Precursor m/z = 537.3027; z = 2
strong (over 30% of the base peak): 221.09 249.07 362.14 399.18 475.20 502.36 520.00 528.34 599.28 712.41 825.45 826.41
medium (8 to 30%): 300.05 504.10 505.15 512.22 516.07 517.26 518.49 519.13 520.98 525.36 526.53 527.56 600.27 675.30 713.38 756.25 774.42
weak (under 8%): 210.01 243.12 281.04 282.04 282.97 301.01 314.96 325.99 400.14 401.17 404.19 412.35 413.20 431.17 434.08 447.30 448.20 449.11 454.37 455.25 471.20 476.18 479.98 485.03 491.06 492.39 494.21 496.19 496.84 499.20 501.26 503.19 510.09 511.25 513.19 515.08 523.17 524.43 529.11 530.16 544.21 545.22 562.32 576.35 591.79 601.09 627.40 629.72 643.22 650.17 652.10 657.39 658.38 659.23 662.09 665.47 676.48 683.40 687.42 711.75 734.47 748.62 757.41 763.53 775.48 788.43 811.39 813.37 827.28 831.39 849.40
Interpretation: TFLLSLVGSH [99%]
Mods: none | Formula: C50H80N12O14 | Calculated monoisotopic mass: 1072.5917 Da | Precursor mass error: -0.8 ppm | Explained intensity: 57% | Bonds covered: 7 of 9 | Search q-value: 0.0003 | Observed mass: 1072.591 Da | Residues whose order the peaks leave open: T1-F2, S9-H10
Assigned peaks: 825.45 [y8] | 599.28 [y6] | 528.34 [precursor-H2O²⁺] | 712.41 [y7] | 249.07 [b2] | 475.20 [b4] | 362.14 [b3] | 399.18 [y4] | 221.09 [a2] | 826.41 [y8 13C] | 774.42 [b7] | 300.05 [y3] | 512.22 [y5] | 675.30 [b6] | 713.38 [y7 13C] | 600.27 [y6 13C] | 657.39 [b6-H2O] | 476.18 [b4 13C] | 562.32 [b5] | 513.19 [y5 13C] | 676.48 [b6 13C] | 400.14 [y4 13C] | 775.48 [b7 13C] | 544.21 [b5-H2O] | 243.12 [y2] | 831.39 [b8] | 494.21 [y5-H2O]

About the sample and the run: The proteins had been digested by trypsin. Method used for fragmentation: CID. Low-resolution MS/MS; allow 0.5 m/z on fragment masses.